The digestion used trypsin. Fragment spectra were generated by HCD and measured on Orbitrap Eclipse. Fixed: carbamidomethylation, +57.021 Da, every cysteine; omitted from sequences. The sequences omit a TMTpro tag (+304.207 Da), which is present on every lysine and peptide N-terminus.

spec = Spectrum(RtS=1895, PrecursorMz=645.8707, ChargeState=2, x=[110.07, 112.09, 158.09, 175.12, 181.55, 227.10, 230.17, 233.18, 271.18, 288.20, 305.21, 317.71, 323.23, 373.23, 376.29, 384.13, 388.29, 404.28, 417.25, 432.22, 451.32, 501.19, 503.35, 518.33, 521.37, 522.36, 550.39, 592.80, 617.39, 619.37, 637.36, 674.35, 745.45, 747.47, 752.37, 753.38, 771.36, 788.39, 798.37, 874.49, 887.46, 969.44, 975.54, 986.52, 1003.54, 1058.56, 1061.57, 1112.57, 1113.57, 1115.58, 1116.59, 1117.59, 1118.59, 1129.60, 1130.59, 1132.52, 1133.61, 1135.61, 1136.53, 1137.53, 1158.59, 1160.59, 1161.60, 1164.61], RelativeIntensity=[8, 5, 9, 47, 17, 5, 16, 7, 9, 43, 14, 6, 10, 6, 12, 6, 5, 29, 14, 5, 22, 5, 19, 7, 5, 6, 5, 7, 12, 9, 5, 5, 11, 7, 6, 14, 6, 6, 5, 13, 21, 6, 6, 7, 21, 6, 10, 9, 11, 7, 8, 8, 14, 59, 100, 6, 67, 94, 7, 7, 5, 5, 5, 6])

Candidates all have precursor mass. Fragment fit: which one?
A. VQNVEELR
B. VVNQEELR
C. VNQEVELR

Candidate B. Count of matched b and y ions: 8 for A, 12 for B and 8 for C.

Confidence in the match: very strong, 99%
What each peak is: [(112.09, "Imm-R-17"), (158.09, "y1-17"), (175.12, "y1"), (271.18, "y2-17"), (288.20, "y2"), (305.21, "intact tag"), (376.29, "a1"), (404.28, "b1"), (417.25, "y3"), (501.19, "int. NQEE"), (503.35, "b2"), (617.39, "b3"), (637.36, "prec-17(2+)"), (674.35, "y5"), (745.45, "b4"), (771.36, "y6-17"), (788.39, "y6"), (874.49, "b5"), (887.46, "y7"), (975.54, "a6"), (986.52, "b6-17"), (1003.54, "b6")]